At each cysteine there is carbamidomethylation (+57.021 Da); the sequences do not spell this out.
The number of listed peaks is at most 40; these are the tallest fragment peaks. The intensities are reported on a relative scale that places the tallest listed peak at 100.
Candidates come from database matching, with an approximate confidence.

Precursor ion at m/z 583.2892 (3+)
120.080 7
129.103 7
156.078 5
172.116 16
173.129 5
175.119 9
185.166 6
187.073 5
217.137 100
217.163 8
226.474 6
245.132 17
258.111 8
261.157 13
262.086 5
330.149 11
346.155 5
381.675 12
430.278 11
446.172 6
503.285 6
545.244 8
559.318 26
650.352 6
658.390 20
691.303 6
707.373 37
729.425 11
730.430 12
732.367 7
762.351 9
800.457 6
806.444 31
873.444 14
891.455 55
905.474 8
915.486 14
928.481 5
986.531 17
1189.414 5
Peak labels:
175.12  y1
430.28  y4
559.32  y5
658.39  y6
729.43  y7
800.46  y8
915.49  y9
986.53  y10
262.09  b2
691.30  b6
762.35  b7
446.17  b4-H2O
545.24  b5-H2O
258.11  AAD internal
Top candidate: NM(+15.99)TTVQAADAAVEAAIR
Estimated probability: 90%
Chemical formula: C71H122N22O27S
Monoisotopic mass: 1746.8570 Da
Error: -6.4 ppm
Share of listed intensity explained: 28%
Backbone bonds with an ion: 10 of 16
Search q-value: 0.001

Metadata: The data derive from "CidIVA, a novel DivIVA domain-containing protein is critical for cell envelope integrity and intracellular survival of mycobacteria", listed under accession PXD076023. Experimental condition: organism: Mycobacterium smegmatis; material: cell lysate immunoprecipitate; treatment: anti-FLAG pull-down; time: 12 h growth. The peptides come from proteins digested with trypsin. Acquired on orbitrap with HCD.